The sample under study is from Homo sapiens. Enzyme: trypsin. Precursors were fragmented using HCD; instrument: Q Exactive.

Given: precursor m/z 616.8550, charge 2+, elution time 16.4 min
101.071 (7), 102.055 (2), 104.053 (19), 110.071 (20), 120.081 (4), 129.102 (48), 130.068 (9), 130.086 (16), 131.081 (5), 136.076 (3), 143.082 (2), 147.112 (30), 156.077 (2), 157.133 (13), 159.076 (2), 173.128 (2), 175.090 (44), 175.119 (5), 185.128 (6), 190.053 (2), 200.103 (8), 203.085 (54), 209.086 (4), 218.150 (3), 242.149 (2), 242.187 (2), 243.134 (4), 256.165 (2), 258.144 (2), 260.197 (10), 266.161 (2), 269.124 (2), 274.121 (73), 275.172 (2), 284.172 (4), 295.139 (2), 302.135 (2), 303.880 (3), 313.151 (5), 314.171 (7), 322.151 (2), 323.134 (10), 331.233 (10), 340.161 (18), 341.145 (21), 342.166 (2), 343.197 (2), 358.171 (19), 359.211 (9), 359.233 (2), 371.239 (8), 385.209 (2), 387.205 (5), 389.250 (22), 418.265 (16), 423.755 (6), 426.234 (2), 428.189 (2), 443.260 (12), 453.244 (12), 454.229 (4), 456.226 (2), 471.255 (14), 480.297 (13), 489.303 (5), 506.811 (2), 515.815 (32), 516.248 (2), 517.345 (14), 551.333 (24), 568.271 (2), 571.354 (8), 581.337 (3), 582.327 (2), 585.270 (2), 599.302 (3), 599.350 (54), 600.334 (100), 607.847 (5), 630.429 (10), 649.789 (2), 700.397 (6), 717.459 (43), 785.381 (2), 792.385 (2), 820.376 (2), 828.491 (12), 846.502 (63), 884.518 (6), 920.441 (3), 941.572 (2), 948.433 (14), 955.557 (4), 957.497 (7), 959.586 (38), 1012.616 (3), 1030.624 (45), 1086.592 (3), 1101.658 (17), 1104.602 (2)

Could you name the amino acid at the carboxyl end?
Lysine, symbol K.

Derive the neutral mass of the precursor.
Taking the proton mass 1.00728 off the m/z and then multiplying by 2 gives 1231.695 Da.

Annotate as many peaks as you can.
274.121 [b3+] | 846.502 [y8+] | 203.085 [b2+] | 129.102 [y1-H2O+] | 1030.624 [y10+] | 175.090 [a2+] | 717.459 [y7+] | 959.586 [y9+] | 515.815 [y10++] | 147.112 [y1+] | 551.333 [y11++] | 389.250 [y4+] | 104.053 [imm M] | 1101.658 [y11+] | 130.086 [y1-NH3+] | 517.345 [y5+] | 480.297 [y9++] | 157.133 [internal-AL-CO] | 828.491 [y8-H2O+] | 630.429 [y6+] | 359.211 [a4+] | 371.239 [y4-H2O+] | 314.171 [internal-ALE] | 423.755 [y8++] | 185.128 [internal-AL] | 387.205 [b4+] | 607.847 [precursor-H2O++] | 243.134 [internal-LE] | 1012.616 [y10-H2O+] | 1086.592 [b11+] | 506.811 [y10-H2O++] | 242.187 [internal-LK] | 143.082 [internal-AA] | 941.572 [y9-H2O+] | 516.248 [b5+] | 359.233 [y7++] | 256.165 [internal-AAL] | 102.055 [imm E] | 585.270 [b6-H2O+] | 385.209 [internal-AALE]

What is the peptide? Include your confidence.
MAALESLKGGKK, 0.99

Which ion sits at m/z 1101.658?
The m/z 1101.658 peak is y11+, meaning the last 11 residues (AALESLKGGKK), charge 1+.

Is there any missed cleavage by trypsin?
Missed cleavages: 2; C-terminal to K8 and K11.

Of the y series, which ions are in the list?
y1, y4, y5, y6, y7, y8, y9, y10 and y11.